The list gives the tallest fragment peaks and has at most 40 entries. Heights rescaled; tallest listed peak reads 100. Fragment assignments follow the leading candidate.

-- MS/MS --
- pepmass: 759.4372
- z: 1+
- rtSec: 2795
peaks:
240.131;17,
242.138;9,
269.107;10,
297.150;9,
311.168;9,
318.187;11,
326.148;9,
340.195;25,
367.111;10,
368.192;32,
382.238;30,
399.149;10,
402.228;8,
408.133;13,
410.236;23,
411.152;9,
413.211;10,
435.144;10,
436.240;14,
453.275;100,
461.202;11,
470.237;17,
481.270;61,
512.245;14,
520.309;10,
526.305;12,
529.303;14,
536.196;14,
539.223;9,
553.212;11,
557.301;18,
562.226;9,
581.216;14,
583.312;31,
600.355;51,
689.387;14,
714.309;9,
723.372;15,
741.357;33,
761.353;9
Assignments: b3 240.131 | b4 311.168 | a5 340.195 | b5 368.192 | a6 453.275 | b6 481.270 | y5 520.309
Rank 1: APAAGLFL
Conf.: 0.95
Intensity explained: 34%
Backbone bonds with an ion: 4 of 7
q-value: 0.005
Protein's organism: Homo sapiens
Measured neutral mass: 758.430 Da
Order not fixed by the main ion series: A1-A3, F7-L8

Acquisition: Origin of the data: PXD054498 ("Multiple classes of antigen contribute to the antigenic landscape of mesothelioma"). Source species: Homo sapiens. The sample: material: pleural effusion cells; clinical group: epithelioid malignant pleural mesothelioma; extract: HLA class I peptides (W6/32 immunoprecipitation). The experiment did not involve protease digestion of the sample. Measured on Bruker Daltonics timsTOF series.